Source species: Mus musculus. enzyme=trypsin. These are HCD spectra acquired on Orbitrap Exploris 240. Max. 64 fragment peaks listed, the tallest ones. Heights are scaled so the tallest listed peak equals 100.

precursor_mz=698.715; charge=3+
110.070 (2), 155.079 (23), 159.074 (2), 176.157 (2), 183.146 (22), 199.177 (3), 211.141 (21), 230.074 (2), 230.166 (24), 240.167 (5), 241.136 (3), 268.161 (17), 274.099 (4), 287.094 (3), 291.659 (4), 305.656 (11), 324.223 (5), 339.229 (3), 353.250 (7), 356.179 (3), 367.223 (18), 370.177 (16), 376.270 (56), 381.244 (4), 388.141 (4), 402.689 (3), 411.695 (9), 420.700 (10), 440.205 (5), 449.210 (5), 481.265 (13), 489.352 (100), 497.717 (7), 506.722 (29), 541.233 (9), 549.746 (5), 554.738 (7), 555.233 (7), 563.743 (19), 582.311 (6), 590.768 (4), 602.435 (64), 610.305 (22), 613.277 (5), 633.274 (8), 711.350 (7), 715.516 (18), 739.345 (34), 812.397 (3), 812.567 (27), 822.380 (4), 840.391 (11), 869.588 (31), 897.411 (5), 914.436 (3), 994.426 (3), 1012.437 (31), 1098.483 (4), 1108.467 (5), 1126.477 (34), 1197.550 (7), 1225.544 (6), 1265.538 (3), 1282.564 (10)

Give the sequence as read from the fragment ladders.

Converting the precursor at m/z 698.715 (3+) to neutral mass gives 2093.123 Da.

Stepping through the y ions from the C-terminus, beginning from water plus a proton (19.018):
y1 376.270: +357.252 = K(+229.16)
y2 489.352: +113.082 = L/I
y3 602.435: +113.083 = L/I
y4 715.516: +113.081 = L/I
y5 812.567: +97.051 = P
y6 869.588: +57.021 = G
MH+ - last y ion: 1224.54 = a stretch of undetermined residues

The b ions, taken from the N-terminus, build up from a proton (1.007):
b1 367.223: +366.216 = H with the terminal +229.16
b2 481.265: +114.042 = N
b3 610.305: +129.040 = E
b4 739.345: +129.040 = E
b5 840.391: +101.046 = T
b6 897.411: +57.020 = G
b7 1012.437: +115.026 = D
b8 1126.477: +114.040 = N
b9 1225.544: +99.067 = V
b10 1282.564: +57.020 = G

It matches (tmt)-HNEETGDNVGPLIIK(tmt), which is 2093.152 Da by calculation. Telling L from I takes more than these masses.

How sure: 0.99
Peaks accounted for: {"376.270": "y1", "489.352": "y2", "602.435": "y3", "715.516": "y4", "812.567": "y5", "869.588": "y6", "367.223": "b1", "481.265": "b2", "241.136": "b2++", "610.305": "b3", "305.656": "b3++", "739.345": "b4", "370.177": "b4++", "840.391": "b5", "420.700": "b5++", "897.411": "b6", "449.210": "b6++", "1012.437": "b7", "506.722": "b7++", "1126.477": "b8", "563.743": "b8++", "1225.544": "b9", "613.277": "b9++", "1282.564": "b10", "822.380": "b5-H2O", "411.695": "b5-H2O++", "440.205": "b6-H2O++", "994.426": "b7-H2O", "497.717": "b7-H2O++", "1108.467": "b8-H2O", "554.738": "b8-H2O++", "555.233": "b8-NH3++", "1265.538": "b10-NH3", "633.274": "b10-NH3++", "339.229": "a1", "582.311": "a3", "711.350": "a4", "812.397": "a5", "1098.483": "a8", "1197.550": "a9", "155.079": "GP internal", "159.074": "TG internal", "183.146": "PL-CO internal", "211.141": "PL internal", "230.074": "DN internal", "268.161": "GPL internal", "274.099": "TGD internal", "287.094": "GDN internal", "324.223": "PLI internal", "381.244": "GPLI internal", "388.141": "TGDN internal", "110.070": "imm H", "230.166": "whole tag"}